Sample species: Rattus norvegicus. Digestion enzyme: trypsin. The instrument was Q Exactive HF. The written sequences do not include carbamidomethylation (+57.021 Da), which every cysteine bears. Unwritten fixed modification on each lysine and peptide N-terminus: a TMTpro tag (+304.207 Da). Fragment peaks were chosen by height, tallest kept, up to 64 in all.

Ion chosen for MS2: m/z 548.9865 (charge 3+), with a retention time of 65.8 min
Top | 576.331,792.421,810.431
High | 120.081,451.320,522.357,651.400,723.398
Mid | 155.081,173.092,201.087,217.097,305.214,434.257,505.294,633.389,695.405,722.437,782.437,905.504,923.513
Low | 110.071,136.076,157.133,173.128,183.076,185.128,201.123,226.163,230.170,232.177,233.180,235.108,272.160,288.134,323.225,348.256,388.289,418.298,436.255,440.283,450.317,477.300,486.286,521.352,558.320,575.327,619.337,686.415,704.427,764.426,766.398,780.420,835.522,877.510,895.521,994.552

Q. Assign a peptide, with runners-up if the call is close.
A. EAAFSLAEAK
Est. probability: 0.99

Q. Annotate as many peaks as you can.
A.
- 120.081: immonium F
- 157.133: int(LA-CO)
- 173.092: int(AE-CO)
- 173.128: int(SL-CO)
- 183.076: int(AE-H2O)
- 185.128: int(LA)
- 201.087: int(AE)
- 201.123: int(SL)
- 217.097: int(FS-H2O)
- 226.163: y1++
- 235.108: int(FS)
- 272.160: int(SLA)
- 305.214: intact tag
- 434.257: b1
- 451.320: y1
- 477.300: a2
- 505.294: b2
- 522.357: y2
- 558.320: b3-H2O
- 576.331: b3
- 633.389: y3-H2O
- 651.400: y3
- 695.405: a4
- 704.427: y4-H2O
- 722.437: y4
- 723.398: b4
- 782.437: a5
- 792.421: b5-H2O
- 810.431: b5
- 835.522: y5
- 895.521: a6
- 905.504: b6-H2O
- 923.513: b6
- 994.552: b7

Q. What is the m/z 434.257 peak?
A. It is b1 at m/z 434.257: the first residue (E), charge 1+.

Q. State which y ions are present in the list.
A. y1, y2, y3, y4 and y5.

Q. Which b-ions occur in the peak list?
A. b1, b2, b3, b4, b5, b6 and b7.